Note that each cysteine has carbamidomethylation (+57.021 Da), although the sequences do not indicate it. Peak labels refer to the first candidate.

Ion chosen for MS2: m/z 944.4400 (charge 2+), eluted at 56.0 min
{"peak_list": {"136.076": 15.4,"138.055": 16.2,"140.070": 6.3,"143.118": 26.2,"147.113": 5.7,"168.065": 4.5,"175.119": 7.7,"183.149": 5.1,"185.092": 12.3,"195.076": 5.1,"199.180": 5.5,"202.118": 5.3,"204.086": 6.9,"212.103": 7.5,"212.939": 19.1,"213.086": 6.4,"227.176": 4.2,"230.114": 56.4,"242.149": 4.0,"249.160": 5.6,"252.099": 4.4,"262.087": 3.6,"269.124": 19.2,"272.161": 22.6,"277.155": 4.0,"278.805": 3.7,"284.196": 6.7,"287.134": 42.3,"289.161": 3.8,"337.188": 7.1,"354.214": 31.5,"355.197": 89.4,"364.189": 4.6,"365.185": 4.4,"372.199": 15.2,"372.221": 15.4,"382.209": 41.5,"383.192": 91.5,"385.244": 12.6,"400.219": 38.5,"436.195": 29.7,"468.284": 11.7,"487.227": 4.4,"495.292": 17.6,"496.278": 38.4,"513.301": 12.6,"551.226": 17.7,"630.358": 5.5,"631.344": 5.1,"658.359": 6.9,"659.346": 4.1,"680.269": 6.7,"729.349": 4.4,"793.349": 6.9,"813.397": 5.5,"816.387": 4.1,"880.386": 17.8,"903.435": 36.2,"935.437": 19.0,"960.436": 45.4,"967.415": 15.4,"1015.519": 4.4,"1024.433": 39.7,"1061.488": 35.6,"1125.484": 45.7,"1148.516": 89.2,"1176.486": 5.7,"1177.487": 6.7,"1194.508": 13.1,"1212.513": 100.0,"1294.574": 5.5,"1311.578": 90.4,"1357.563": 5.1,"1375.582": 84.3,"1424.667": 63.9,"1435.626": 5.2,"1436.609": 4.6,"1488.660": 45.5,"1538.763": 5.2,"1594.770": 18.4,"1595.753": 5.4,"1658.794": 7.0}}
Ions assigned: 1212.513 -> y_11 | 383.192 -> b_4-17 | 1311.578 -> y_12-64 | 1148.516 -> y_11-64 | 1375.582 -> y_12 | 1424.667 -> y_13-64 | 230.114 -> b_2 | 1125.484 -> y_10 | 1488.660 -> y_13 | 960.436 -> y_9-64 | 287.134 -> b_3 | 382.209 -> b_4-18 | 1024.433 -> y_9 | 400.219 -> b_4 | 496.278 -> b_5-17 | 1061.488 -> y_10-64 | 436.195 -> y_3 | 272.161 -> internal TGI | 269.124 -> b_3-18 | 935.437 -> p-18^2+ | 1594.770 -> y_15-64 | 880.386 -> y_7 | 551.226 -> y_4 | 495.292 -> b_5-18 | 136.076 -> Imm-Y | 967.415 -> y_8 | 372.221 -> a_4 | 372.199 -> y_3-64 | 1194.508 -> y_11-18 | 385.244 -> internal TGIL | 513.301 -> b_5 | 175.119 -> y_1 | 212.103 -> b_2-18 | 1658.794 -> y_15 | 793.349 -> y_6 | 658.359 -> b_6-18 | 680.269 -> y_5 | 284.196 -> internal GIL | 213.086 -> b_2-17 | 249.160 -> internal LY-28 | 199.180 -> internal IL-28 | 202.118 -> a_2 | 1357.563 -> y_12-18 | 364.189 -> internal LYS | 487.227 -> y_4-64 | 729.349 -> y_6-64 | 227.176 -> internal IL | 659.346 -> b_6-17 | 816.387 -> y_7-64 | 277.155 -> internal LY | 289.161 -> y_2 | 262.087 -> internal M(+15.99)N
Suggested sequence: QTGILYSTGSSLEDM(+15.99)NR
Confidence in the match: 99%
Modifications: oxidation on M15 | Formula: C77H126N22O31S | Calculated monoisotopic mass: 1886.8680 Da | Error: -1.4 ppm | Intensity explained: 79% | Source protein: Fascin (DPMN_023724, A0A9D4LMM8) | Residues: 361-377 | Precursor neutral mass: 1886.865 Da | Stretches of unproven order: Q1-T2

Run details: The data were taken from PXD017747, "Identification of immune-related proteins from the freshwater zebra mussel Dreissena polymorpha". The material is from Dreissena polymorpha. Proteolytic enzyme: trypsin. Acquisition was done on Q Exactive HF.